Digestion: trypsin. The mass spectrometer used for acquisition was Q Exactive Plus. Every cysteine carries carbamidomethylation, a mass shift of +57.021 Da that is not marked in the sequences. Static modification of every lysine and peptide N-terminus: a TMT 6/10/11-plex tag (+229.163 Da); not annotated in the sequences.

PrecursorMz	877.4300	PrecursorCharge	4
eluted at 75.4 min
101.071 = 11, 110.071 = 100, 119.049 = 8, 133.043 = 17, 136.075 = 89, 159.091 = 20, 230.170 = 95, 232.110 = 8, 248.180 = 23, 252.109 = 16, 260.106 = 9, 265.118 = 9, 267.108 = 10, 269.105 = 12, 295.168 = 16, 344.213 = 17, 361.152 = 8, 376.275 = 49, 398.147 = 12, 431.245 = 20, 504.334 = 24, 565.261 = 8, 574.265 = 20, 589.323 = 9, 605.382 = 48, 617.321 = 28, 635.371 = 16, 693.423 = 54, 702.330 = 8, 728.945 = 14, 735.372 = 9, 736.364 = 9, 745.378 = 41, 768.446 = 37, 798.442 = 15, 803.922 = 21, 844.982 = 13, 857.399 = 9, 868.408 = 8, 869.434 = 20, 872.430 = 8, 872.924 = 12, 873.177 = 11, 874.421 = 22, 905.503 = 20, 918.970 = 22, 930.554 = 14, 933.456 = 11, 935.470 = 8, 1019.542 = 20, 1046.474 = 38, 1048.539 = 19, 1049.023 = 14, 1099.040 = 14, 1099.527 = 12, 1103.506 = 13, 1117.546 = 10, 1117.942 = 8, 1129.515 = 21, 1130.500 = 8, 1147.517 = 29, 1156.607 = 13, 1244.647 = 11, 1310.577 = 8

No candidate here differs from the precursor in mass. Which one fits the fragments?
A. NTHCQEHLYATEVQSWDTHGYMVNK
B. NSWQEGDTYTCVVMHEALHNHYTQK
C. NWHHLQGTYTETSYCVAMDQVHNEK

(B)

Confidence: fairly confident
Marked peaks:
101.071	immonium Q
110.071	immonium H
133.043	immonium C(cam)
136.075	immonium Y
159.091	immonium W
230.170	tag ion
232.110	CV-CO internal
252.109	HN internal
260.106	CV internal
265.118	TY internal
267.108	HE internal
269.105	MH internal
344.213	b(1)
361.152	TCV internal
376.275	y(1)
398.147	MHE internal
431.245	b(2)
504.334	y(2)
589.323	a(3)
605.382	y(3)
617.321	b(3)
745.378	b(4)
768.446	y(4)
803.922	y(11)^2
857.399	b(5)-NH3
869.434	y(12)^2
872.924	precursor-H2O^4
873.177	precursor-NH3^4
874.421	b(5)
905.503	y(5)
918.970	y(13)^2
1019.542	y(6)
1046.474	b(7)
1099.040	y(16)^2
1129.515	b(8)-H2O
1130.500	b(8)-NH3
1147.517	b(8)
1156.607	y(7)
1310.577	b(9)